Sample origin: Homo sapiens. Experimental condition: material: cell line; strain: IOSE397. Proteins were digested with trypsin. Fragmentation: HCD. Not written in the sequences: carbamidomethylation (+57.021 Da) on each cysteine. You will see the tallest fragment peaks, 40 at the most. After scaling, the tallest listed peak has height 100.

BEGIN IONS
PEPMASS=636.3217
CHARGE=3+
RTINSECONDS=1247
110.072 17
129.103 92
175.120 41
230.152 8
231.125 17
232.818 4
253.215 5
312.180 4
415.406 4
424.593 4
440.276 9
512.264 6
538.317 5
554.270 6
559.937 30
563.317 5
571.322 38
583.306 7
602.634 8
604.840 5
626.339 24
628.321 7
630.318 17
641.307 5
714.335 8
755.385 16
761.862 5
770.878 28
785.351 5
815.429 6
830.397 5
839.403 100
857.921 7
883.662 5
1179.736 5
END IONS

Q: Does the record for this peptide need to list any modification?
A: The answer is no.

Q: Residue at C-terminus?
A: Arginine, symbol R.

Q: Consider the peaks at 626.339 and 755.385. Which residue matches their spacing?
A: Gap: 129.046 | Match: glutamate (E) | Residue mass: 129.043

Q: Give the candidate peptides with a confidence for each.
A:
#1 TKHLREEEEEGEKHR: 99%

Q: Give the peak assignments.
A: {"y13++": 839.403, "y1": 175.120, "y13+++": 559.937, "y12++": 770.878, "y5": 626.339, "imm(H)": 110.072, "prec-H2O+++": 630.318, "y6": 755.385, "y3": 440.276, "b2": 230.152, "y11++": 714.335, "b14-H2O++": 857.921, "b8++": 512.264, "y13-H2O++": 830.397, "y12-H2O++": 761.862, "b10++": 641.307, "y2": 312.180}